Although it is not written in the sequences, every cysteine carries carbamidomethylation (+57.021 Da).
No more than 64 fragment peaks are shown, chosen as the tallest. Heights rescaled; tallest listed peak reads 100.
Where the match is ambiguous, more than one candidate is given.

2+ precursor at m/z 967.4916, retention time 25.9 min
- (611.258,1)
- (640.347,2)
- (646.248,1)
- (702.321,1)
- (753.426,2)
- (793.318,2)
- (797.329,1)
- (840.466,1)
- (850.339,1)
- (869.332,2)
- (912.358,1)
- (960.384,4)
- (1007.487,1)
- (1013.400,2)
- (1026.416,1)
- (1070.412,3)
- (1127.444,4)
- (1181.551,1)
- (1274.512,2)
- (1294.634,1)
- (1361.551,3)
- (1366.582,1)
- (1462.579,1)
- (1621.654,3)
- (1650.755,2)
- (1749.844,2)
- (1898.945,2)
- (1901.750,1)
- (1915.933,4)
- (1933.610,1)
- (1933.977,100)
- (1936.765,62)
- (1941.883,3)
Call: IAGGNVQLSSGDGAQSGFIR
How sure: 90%
Could also be: none
Modifications: none
Theoretical neutral mass: 1932.9654 Da
Fragment ions:
- (611.258,1) = none
- (640.347,2) = none
- (646.248,1) = none
- (702.321,1) = none
- (753.426,2) = b8
- (793.318,2) = none
- (797.329,1) = none
- (840.466,1) = none
- (850.339,1) = none
- (869.332,2) = none
- (912.358,1) = none
- (960.384,4) = none
- (1007.487,1) = y10
- (1013.400,2) = none
- (1026.416,1) = none
- (1070.412,3) = none
- (1127.444,4) = none
- (1181.551,1) = y12
- (1274.512,2) = none
- (1294.634,1) = y13
- (1361.551,3) = none
- (1366.582,1) = none
- (1462.579,1) = none
- (1621.654,3) = none
- (1650.755,2) = none
- (1749.844,2) = y18
- (1898.945,2) = none
- (1901.750,1) = none
- (1915.933,4) = none
- (1933.610,1) = none
- (1933.977,100) = precursor
- (1936.765,62) = none
- (1941.883,3) = none

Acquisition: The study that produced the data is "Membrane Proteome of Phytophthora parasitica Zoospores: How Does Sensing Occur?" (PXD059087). Sample from Phytophthora nicotianae. Recorded for this sample: material: zoospore cell body membrane fraction; time: zoospore stage; medium: V8 liquid medium, then 2% water agar for 7 days, zoospores released in water; extract: membrane-enriched (Mem-PER), SDS-PAGE gel band in-gel tryptic digest. Digestion of the proteins employed trypsin. Instrument of acquisition: timsTOF Pro.